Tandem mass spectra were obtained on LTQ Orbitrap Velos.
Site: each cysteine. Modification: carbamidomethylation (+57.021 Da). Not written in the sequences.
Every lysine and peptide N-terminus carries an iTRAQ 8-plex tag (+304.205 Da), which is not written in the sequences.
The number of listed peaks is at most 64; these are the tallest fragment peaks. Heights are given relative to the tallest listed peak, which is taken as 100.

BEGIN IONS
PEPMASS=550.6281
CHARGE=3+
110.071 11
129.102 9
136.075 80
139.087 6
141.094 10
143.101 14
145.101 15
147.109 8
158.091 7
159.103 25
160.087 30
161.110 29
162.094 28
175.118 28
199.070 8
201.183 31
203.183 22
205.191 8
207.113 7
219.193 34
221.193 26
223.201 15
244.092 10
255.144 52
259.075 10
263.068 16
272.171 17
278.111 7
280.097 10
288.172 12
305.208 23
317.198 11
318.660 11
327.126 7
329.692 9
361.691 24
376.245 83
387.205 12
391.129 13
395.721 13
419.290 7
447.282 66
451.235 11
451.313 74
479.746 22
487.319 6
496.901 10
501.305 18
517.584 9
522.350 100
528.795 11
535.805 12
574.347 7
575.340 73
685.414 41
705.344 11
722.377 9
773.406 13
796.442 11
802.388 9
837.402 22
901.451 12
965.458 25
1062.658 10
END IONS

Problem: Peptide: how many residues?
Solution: Length: 9 residues.

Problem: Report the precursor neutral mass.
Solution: Neutral mass = 3 × (m/z − 1.00728) = 1648.862 Da.

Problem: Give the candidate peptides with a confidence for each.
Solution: AAQM(+15.99)DQYAK
Reliability: confident, 99%
Alternatives: nothing close

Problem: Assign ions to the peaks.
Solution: 136.075 is immonium Y | 244.092 is internal DQ | 263.068 is internal M(+15.99)D | 305.208 is cleaved tag | 376.245 is b1+ | 391.129 is internal QM(+15.99)D | 419.290 is a2+ | 447.282 is b2+ | 451.313 is y1+ | 522.350 is y2+ | 575.340 is b3+ | 685.414 is y3+ | 705.344 is b4-NH3+ | 722.377 is b4+ | 773.406 is b5-CH4SO+ | 796.442 is y4-NH3+ | 837.402 is b5+ | 901.451 is b6-CH4SO+ | 965.458 is b6+

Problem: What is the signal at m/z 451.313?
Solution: m/z 451.313, ion y1+, the last residue (K), charge 1+.

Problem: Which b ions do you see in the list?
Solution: b1, b2, b3, b4, b5 and b6.

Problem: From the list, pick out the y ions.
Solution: y1, y2 and y3.

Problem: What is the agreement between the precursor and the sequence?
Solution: The expected m/z is 550.6307, making the error -4.8 ppm.